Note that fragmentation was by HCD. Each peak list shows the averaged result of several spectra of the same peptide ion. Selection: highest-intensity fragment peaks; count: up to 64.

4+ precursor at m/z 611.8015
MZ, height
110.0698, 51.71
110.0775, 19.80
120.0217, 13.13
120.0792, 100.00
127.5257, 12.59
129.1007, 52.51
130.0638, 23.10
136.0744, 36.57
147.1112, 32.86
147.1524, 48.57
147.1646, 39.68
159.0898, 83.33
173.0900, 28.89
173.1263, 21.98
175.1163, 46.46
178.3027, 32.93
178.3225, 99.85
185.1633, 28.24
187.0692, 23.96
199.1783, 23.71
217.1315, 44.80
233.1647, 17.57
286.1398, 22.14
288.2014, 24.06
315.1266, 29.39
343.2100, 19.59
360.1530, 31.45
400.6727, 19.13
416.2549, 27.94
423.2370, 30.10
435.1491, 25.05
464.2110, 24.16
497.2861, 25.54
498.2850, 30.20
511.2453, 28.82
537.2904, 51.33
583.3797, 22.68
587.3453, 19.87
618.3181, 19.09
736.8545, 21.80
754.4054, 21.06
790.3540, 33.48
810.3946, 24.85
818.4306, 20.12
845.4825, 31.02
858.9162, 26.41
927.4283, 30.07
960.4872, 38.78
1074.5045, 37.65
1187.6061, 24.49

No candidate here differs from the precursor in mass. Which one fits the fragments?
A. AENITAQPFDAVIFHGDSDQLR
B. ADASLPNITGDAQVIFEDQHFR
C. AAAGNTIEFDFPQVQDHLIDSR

The answer is AENITAQPFDAVIFHGDSDQLR, option A. Compare the matched b and y ions: 13 for A, 2 for B and 2 for C.

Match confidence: 0.99
Fragment matches: imm. F 120.08, imm. H 110.07, y1 175.12, y9 1074.50, y7 790.35, internal-PFD 360.15, y8 927.43, b3 315.13, a2 173.09, b5-H2O 511.25, y3 416.25, y15^2 858.92, internal-VIFH 497.29, y14^2 810.39, y10 1187.61, y8^2 464.21, y2 288.20, internal-DAV 286.14, y13^2 736.85, y5 618.32